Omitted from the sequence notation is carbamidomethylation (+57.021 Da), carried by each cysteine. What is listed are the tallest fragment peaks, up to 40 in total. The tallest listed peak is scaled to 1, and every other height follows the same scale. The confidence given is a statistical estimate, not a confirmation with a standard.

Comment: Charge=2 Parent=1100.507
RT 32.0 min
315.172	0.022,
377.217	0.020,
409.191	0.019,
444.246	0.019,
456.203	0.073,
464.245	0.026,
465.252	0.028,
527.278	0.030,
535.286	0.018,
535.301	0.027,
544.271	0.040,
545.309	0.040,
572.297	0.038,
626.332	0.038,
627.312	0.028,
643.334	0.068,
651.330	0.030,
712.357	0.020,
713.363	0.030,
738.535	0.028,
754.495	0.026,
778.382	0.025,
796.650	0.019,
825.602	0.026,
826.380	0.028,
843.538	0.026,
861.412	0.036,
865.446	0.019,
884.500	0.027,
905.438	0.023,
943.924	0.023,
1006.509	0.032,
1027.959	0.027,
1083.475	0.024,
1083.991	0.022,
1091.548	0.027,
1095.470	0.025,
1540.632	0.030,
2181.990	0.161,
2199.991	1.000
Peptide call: QVSSAVASMDSMTQQNASMVK
Confidence: 50%
Not ruled out: QVSSAVASMDSMTQQNAAM[+15.9949]VK [40%]
The evidence is split between these peptides.
Neutral mass: 2198.999 Da
Fragment ions (best match): y3 at 377.217, b5-NH3 at 456.203, y4 at 464.245, y5 at 535.286, b6 at 572.297, b7 at 643.334, b8-H2O at 712.357, b9 at 861.412, y8 at 905.438, y9 at 1006.509, y20-NH3 2+ at 1027.959, y14-NH3 at 1540.632, p at 2199.991

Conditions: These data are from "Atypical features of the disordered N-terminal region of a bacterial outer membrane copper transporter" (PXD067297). Organism(s): Caulobacter vibrioides NA1000. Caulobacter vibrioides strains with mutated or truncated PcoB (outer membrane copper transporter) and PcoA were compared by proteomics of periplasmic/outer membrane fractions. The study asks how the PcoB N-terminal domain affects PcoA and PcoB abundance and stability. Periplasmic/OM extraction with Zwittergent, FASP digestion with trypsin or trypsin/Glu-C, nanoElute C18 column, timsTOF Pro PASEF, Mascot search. Conditions of this sample: strain: NA1000; medium: PYE. Digestion was done with trypsin. Instrument for these spectra: timsTOF Pro.